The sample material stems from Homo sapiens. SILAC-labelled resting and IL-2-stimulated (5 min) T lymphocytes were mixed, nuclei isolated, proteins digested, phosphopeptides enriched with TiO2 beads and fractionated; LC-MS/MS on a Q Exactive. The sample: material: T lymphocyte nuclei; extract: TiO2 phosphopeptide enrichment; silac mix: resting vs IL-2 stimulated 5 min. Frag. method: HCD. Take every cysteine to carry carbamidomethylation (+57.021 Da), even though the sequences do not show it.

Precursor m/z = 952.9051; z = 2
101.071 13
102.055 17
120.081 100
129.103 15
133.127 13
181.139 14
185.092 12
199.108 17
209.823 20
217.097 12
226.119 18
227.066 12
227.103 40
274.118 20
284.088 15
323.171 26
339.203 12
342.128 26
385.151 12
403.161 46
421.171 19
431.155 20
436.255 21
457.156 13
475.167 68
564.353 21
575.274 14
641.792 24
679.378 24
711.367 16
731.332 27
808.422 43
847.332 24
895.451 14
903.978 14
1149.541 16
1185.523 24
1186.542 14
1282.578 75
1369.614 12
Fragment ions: y4 at 475.167, y7 at 847.332, y10 at 1185.523, y11 at 1282.578, y11++ at 641.792, y12 at 1369.614, y4-H2O at 457.156, b2-H2O at 227.066, b3-H2O at 284.088, b4-H2O at 431.155, a1 at 102.055, internal SP at 185.092, internal EP-CO at 199.108, internal PQ at 226.119, internal EP at 227.103, internal PPQ at 323.171, internal PQI at 339.203, internal DEP at 342.128, internal PPQI at 436.255, internal PPQIK at 564.353, internal PPQIKD at 679.378, internal PQIKDE at 711.367, Imm-Q at 101.071, Imm-F at 120.081
Candidates:
1. EN(deam)GFSSPPQIKDEPEDD | 0.90
Modifications: deamidation on N2
Molecular formula: C80H117N19O35
Theoretical neutral mass: 1903.7959 Da
Intensity explained: 67%
Bonds covered: 5 of 16
Source protein: DNA topoisomerase 1 (TOP1, P11387)
Observed mass: 1903.796 Da